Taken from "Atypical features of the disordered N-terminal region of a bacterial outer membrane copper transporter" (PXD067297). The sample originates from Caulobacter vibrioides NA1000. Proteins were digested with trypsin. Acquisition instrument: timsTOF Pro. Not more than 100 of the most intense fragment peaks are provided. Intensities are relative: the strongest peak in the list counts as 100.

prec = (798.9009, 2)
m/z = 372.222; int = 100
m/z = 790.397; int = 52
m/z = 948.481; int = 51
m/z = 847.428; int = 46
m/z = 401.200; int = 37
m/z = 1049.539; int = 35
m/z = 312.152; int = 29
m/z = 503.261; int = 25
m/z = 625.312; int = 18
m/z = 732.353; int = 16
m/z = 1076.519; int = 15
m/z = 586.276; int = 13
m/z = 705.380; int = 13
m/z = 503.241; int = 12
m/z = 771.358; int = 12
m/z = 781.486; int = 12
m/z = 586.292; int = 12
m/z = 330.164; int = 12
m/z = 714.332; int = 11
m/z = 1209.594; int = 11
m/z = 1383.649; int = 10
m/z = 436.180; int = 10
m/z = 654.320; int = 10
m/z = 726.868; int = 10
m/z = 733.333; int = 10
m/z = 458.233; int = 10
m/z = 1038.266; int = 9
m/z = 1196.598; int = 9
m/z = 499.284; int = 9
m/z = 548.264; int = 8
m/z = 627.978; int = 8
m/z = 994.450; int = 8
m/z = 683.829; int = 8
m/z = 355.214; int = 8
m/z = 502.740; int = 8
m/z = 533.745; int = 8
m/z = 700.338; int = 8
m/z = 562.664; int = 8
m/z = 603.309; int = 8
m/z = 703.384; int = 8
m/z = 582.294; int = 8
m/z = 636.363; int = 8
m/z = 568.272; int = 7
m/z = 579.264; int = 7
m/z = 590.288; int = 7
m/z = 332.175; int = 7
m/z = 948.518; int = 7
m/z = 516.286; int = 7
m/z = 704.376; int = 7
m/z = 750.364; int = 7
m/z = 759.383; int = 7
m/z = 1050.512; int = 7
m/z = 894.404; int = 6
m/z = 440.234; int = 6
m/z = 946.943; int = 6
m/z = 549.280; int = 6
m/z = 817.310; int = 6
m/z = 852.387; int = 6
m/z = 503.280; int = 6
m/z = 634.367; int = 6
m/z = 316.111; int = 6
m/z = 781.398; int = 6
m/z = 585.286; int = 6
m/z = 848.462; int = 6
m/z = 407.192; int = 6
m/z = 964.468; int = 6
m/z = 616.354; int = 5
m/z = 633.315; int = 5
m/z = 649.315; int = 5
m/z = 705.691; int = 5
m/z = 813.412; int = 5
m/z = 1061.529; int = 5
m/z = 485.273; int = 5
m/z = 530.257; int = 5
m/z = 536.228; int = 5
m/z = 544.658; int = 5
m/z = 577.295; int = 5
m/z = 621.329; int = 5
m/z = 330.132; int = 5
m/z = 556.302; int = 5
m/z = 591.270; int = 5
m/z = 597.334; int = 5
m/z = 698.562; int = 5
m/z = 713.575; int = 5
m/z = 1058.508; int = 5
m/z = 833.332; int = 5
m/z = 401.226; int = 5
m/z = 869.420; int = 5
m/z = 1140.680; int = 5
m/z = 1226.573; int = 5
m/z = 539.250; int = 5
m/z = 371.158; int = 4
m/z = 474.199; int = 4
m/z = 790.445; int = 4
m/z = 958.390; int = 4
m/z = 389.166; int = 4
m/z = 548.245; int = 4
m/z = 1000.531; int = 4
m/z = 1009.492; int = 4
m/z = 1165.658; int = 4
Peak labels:
* 372.222 = y3
* 503.261 = y4
* 616.354 = y5
* 703.384 = y6
* 790.397 = y7
* 847.428 = y8
* 948.481 = y9
* 1049.539 = y10
* 1196.598 = y11
* 330.164 = b3
* 401.200 = b4
* 548.264 = b5
* 649.315 = b6
* 750.364 = b7
* 894.404 = b9
* 590.288 = y11-NH3²⁺
* 625.312 = y12-H2O²⁺
* 312.152 = b3-H2O
* 530.257 = b5-H2O
* 732.353 = b7-H2O
* 1076.519 = b11-H2O
* 407.192 = int(FTTG)
Potential peptides:
- LTDAFTTGSSIMPQK, 99%
Modified residues: none; Mass error: +0.5 ppm; Intensity explained: 48%; From protein: Argininosuccinate lyase (argH, Q9A683); Organism: Caulobacter vibrioides; Measured neutral mass: 1595.787 Da